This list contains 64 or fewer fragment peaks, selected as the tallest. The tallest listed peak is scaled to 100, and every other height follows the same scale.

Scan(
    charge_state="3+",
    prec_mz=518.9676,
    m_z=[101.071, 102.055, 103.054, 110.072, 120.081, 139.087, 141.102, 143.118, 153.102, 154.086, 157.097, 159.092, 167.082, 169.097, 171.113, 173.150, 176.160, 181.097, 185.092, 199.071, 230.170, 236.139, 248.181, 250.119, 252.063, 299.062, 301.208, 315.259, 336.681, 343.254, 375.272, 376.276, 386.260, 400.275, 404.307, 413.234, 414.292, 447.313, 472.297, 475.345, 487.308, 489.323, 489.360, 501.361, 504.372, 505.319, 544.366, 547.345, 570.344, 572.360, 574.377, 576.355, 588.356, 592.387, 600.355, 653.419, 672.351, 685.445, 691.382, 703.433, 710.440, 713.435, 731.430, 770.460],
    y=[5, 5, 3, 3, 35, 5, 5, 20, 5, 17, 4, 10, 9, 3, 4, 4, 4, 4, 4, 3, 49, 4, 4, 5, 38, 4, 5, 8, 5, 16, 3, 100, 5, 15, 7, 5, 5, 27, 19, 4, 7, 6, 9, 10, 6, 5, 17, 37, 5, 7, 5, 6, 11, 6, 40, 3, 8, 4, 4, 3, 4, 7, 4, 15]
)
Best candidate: none found
Precursor neutral mass: 1553.881 Da

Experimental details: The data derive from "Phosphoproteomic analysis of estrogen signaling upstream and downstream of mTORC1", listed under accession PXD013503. The sample under study is from Homo sapiens. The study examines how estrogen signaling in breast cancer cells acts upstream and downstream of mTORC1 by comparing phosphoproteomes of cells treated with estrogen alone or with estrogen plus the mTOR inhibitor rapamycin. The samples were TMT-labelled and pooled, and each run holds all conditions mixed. Recorded for this sample: strain: MCF-7; material: cells; mixed conditions: estrogen; estrogen plus rapamycin. Run on Q Exactive.